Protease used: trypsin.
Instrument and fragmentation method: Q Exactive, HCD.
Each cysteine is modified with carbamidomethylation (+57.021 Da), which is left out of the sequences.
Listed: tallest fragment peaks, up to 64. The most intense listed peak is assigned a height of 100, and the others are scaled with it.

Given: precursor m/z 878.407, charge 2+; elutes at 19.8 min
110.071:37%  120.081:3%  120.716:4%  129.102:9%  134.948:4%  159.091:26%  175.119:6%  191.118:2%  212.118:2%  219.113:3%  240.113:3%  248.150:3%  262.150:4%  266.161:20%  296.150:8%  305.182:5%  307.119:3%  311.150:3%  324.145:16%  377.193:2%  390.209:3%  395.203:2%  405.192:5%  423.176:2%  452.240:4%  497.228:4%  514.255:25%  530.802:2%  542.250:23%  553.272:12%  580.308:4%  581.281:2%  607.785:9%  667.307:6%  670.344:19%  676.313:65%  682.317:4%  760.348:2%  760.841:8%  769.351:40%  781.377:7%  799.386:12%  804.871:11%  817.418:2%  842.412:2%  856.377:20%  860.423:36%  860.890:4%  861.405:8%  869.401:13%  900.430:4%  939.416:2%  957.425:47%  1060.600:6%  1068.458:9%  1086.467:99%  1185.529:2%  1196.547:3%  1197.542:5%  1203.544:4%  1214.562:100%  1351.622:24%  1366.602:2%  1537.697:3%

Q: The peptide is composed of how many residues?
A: Length: 14 residues.

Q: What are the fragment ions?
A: {"y1": 175.119, "y2": 262.150, "y3": 390.209, "y4": 553.272, "y5": 682.317, "y6": 769.351, "y7": 856.377, "y8": 957.425, "y9": 1086.467, "y10": 1214.562, "y10++": 607.785, "y11": 1351.622, "y11++": 676.313, "y12": 1537.697, "y13++": 804.871, "b2": 219.113, "b3": 405.192, "b4": 542.250, "b5": 670.344, "b6": 799.386, "b7": 900.430, "b10": 1203.544, "b11": 1366.602, "y8-H2O": 939.416, "y9-H2O": 1068.458, "y10-H2O": 1196.547, "y10-NH3": 1197.542, "y11-H2O++": 667.307, "y12-H2O++": 760.348, "y12-NH3++": 760.841, "b6-H2O": 781.377, "b10-H2O": 1185.529, "a2": 191.118, "a3": 377.193, "a4": 514.255, "p-H2O++": 869.401, "int(HK)": 266.161, "int(WH-CO)": 296.150, "int(WH)": 324.145, "int(HKE)": 395.203, "int(WHK)": 452.240, "int(WHKE)": 581.281, "imm. H": 110.071, "imm. F": 120.081, "imm. W": 159.091}

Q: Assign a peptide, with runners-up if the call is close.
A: {"FAWHKETSSEYQSR": 0.99}